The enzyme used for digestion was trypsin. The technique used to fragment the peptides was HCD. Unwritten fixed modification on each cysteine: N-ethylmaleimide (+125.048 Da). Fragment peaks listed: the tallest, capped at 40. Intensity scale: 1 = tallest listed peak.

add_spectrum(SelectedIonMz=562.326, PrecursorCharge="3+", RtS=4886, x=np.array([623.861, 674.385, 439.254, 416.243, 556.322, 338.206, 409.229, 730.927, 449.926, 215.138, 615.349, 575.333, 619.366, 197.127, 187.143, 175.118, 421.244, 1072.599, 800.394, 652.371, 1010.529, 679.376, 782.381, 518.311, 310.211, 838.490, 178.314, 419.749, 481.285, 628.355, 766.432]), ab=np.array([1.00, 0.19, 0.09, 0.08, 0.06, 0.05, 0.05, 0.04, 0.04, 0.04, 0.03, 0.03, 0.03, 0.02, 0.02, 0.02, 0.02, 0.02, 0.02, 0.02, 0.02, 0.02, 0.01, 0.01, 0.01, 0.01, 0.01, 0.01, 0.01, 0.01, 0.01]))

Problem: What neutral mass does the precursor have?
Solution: 1683.956 Da, i.e. (m/z − 1.00728) × 3.

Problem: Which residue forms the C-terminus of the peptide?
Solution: R, that is, arginine.

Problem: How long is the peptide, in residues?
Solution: 14 residues in total.

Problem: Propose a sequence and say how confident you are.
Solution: [Gln->pyro-Glu]-QLLTPNLRFPLPHR
Certainty: 0.99

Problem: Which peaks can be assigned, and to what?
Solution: 175.12 (y1), 187.14 (LT-CO internal), 197.13 (a2), 215.14 (LT internal), 310.21 (a3), 338.21 (b3), 409.23 (y3), 421.24 (b4-H2O), 439.25 (b4), 449.93 (y11^3), 481.29 (PNLR internal), 518.31 (y8^2), 556.32 (parent-H2O^3), 575.33 (y9^2), 615.35 (y10-NH3^2), 619.37 (y5), 623.86 (y10^2), 628.36 (PNLRF internal), 674.39 (y11^2), 730.93 (y12^2), 766.43 (y6)